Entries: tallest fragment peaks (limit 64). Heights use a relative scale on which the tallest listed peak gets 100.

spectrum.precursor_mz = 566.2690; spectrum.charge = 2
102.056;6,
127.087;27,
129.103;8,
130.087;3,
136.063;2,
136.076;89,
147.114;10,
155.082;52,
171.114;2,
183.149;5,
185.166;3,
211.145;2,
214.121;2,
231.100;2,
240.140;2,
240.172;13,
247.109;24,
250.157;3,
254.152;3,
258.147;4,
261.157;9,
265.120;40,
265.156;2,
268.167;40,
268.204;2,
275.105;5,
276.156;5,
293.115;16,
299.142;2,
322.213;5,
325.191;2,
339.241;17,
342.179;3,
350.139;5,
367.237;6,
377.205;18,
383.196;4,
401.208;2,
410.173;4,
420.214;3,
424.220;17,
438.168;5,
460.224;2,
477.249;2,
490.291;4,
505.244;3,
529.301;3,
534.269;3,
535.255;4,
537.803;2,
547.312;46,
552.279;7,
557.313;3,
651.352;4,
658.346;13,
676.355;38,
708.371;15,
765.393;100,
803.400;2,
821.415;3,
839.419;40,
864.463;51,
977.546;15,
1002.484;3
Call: EYYEGLTEK (confidence 0.99)
Explained intensity: 45%
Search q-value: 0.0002
Protein match: sulfate adenylyltransferase (sat, A0A4P6HMC6)
Residues whose order the peaks leave open: none
Fragment annotation: 147.114: y1+; 276.156: y2+; 377.205: y3+; 490.291: y4+; 547.312: y5+; 676.355: y6+; 839.419: y7+; 420.214: y7++; 1002.484: y8+; 293.115: b2+; 129.103: y1-H2O+; 130.087: y1-NH3+; 258.147: y2-H2O+; 529.301: y5-H2O+; 265.156: y5-H2O++; 658.346: y6-H2O+; 821.415: y7-H2O+; 275.105: b2-H2O+; 438.168: b3-H2O+; 102.056: a1+; 265.120: a2+; 171.114: int GL; 231.100: int TE; 350.139: int YEG; 401.208: int EGLT; 136.076: immonium Y
Likely co-fragmented peptide: GPLVGGVQYGGK/2 at m/z 566.31, with 155.082: b2+; 261.157: y3+; 268.167: b3+; 367.237: b4+; 424.220: y4+; 552.279: y5+; 651.352: y6+; 708.371: y7+; 765.393: y8+; 864.463: y9+; 977.546: y10+

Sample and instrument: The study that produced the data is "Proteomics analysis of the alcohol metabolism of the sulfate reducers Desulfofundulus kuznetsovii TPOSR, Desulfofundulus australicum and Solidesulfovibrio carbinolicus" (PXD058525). The sample: material: cells; genotype: wild type; treatment: electron donor: ethanol; dose: 20 mM; medium: sulfate basal medium with cobalt and vitamin B12; time: mid-exponential phase. Protease: trypsin. Instrument and fragmentation method: Orbitrap Exploris 480, HCD.